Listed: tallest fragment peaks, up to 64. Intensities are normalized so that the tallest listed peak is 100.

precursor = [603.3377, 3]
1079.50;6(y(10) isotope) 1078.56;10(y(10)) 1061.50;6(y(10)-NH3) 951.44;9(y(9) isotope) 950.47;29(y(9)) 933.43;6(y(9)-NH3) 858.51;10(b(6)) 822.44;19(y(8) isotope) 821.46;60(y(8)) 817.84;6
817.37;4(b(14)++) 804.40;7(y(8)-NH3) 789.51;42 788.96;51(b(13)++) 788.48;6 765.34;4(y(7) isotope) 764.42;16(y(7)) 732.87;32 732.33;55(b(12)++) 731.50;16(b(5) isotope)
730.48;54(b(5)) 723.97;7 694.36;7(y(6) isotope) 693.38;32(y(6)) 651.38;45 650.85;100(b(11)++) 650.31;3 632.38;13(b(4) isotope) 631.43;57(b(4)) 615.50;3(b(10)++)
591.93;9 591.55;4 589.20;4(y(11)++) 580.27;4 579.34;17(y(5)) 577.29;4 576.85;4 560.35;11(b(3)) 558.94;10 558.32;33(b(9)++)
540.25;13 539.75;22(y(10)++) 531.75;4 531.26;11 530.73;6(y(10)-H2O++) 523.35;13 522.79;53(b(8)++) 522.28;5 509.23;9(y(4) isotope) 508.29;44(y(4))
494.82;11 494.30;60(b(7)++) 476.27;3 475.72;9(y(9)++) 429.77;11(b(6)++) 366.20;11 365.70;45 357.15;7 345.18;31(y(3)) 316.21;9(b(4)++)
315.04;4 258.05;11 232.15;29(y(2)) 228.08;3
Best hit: [TMTpro]-IAAAVQEGANAYLGR
P(correct): 99%
Other possibilities: none in contention
Monoisotopic mass: 1806.9913 Da | Mass error: -0.0 ppm | Backbone bonds with an ion: 12 of 14 | Protein: K(+)-insensitive pyrophosphate-energized proton pump (hppA, A0A291QC56) | Position in protein: 63-77 | Protein's organism: Streptomyces formicae | Residues whose order the peaks leave open: I1-A3

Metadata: Sample source (organism): Streptomyces formicae. The sample: material: whole-cell biomass; medium: SFM agar; time: 5 days growth. The sample was digested using trypsin. The peptide ions were fragmented by CID; the mass spectrometer was Orbitrap Eclipse. Fragments were measured at unit resolution, so match them within 0.5 m/z.